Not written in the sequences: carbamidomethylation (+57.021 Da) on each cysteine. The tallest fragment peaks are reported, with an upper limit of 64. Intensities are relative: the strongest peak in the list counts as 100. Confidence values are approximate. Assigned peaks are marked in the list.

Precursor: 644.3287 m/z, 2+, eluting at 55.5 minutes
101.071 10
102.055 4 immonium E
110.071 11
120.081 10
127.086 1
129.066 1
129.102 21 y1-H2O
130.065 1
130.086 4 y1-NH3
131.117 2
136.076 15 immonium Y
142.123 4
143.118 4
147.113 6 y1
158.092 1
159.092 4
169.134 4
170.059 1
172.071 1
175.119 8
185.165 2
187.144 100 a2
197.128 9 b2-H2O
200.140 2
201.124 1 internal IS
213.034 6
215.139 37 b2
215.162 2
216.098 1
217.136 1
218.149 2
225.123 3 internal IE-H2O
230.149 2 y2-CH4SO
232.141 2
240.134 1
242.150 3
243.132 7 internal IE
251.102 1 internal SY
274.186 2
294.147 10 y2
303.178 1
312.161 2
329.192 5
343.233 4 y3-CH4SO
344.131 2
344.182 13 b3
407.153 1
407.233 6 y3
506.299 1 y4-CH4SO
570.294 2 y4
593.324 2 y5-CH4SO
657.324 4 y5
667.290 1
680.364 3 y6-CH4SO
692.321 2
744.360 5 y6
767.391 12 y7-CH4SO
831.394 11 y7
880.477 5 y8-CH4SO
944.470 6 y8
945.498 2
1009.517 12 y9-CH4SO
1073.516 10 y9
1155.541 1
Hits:
1) TIEISSSYLM(ox)K (99%)
Chemical formula: C56H94N12O20S | Precursor error: +0.0 ppm | Matched intensity: 75% | Backbone bonds with an ion: 9 of 10 | Stretches of unproven order: T1-I2

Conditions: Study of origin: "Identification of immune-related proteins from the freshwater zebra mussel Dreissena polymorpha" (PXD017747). The biological source of the sample is Dreissena polymorpha. The enzyme used for digestion was trypsin. Acquisition was done on Q Exactive HF.